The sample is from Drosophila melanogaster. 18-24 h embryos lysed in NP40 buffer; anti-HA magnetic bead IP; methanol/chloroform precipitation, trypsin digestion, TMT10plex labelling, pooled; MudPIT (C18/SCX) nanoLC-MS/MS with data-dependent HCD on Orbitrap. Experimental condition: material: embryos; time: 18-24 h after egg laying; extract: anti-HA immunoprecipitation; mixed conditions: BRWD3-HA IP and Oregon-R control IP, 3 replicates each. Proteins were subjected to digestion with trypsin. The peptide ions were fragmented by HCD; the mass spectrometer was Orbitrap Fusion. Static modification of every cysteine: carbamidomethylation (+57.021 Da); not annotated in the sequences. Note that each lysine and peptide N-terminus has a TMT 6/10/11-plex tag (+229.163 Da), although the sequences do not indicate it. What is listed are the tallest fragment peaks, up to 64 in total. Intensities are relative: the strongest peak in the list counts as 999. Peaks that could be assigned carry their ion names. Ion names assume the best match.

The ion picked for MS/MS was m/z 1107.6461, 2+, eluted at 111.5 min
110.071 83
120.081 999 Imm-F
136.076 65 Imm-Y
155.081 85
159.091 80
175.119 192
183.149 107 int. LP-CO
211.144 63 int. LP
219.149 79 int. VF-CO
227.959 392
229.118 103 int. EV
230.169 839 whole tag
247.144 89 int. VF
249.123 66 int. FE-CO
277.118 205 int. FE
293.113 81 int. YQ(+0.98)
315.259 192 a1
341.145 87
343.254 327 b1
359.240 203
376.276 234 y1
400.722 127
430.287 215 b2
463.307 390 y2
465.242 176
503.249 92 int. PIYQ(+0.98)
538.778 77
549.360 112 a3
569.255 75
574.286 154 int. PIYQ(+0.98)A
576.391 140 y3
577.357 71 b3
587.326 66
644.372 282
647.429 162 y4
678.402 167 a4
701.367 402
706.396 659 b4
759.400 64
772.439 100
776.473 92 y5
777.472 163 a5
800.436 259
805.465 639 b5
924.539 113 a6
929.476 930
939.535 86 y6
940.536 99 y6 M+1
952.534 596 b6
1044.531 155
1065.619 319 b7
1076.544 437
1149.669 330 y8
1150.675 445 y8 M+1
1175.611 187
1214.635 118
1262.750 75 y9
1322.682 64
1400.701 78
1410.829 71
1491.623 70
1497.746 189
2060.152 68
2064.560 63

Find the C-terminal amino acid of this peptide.
Lysine, written K.

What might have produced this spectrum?
1. ISFEVFLPIYQ(+0.98)AISK (prob. 99%)

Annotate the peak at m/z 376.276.
m/z 376.276 represents y1, namely the last residue (K), charge 1+.

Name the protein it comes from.
Myosin-2 essential light chain (Mlc-c, P54357), residues 61 to 75.